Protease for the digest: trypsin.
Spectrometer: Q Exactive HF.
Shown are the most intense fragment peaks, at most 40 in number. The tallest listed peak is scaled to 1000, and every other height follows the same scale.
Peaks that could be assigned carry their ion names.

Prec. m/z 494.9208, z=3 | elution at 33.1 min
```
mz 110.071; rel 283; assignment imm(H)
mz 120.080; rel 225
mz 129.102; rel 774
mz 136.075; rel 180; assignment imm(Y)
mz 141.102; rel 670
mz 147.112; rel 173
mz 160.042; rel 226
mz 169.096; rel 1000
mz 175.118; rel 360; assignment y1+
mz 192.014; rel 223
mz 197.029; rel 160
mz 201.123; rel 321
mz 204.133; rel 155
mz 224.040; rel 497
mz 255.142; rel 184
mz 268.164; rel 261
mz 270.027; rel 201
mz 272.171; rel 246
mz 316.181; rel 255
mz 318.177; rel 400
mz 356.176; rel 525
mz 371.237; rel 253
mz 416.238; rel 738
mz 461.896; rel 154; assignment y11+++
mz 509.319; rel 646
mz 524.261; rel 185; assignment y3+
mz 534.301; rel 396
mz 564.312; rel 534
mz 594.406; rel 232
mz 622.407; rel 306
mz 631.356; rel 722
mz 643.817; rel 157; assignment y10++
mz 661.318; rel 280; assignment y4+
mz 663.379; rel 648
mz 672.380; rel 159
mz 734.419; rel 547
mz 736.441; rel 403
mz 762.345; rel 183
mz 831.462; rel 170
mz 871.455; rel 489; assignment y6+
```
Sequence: VPGTEQPLHYWR
ID confidence: 90%
Next best: none close
Modifications: none | Monoisotopic mass: 1481.7415 Da | Mass error: -0.7 ppm | Matched intensity: 14% | Bonds covered: 6 of 11 | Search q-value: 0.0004 | Neutral mass: 1481.741 Da | Order not shown by the fragments: G3-Q6, P7-L8, Y10-W11